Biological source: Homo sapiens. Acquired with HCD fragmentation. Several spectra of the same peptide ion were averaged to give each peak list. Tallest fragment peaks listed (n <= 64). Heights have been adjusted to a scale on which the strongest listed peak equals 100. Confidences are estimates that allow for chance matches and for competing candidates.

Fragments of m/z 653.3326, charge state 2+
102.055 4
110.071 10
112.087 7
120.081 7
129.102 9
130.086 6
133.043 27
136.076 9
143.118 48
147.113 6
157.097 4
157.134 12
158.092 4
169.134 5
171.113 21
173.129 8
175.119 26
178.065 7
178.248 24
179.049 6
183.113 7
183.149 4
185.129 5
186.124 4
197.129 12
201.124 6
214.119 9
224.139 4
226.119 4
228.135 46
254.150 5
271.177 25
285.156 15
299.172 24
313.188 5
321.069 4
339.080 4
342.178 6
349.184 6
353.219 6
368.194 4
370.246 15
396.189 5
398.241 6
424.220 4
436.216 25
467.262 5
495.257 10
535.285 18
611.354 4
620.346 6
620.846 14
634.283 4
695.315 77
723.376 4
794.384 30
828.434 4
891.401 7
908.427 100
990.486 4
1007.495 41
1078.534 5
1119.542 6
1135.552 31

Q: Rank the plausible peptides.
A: GIGAVNVC(+57.02)VSSSR
Estimated confidence: high

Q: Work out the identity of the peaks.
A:
y1 175.12
y3 349.18
y4 436.22
y5 535.29
y6 695.32
y7 794.38
y8 908.43
y9 1007.50
y10 1078.53
y11 1135.55
b2 171.11
b3 228.14
b4 299.17
b5 398.24
b7 611.35
y1-17 158.09
y8-17 891.40
b6-17 495.26
a2 143.12
a4 271.18
a5 370.25
int(VN-28) 186.12
int(VN) 214.12
int(AVN) 285.16
int(VNV) 313.19
int(GAVN) 342.18
imm. R-17 112.09
imm. C(cam) 133.04

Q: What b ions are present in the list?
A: b2, b3, b4, b5 and b7.

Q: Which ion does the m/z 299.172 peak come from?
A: m/z 299.172 is identified as b4, representing the first 4 residues (GIGA), charge 1+.

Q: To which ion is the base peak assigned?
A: Identity of m/z 908.427: y8 - the last 8 residues (NVCVSSSR), charge 1+.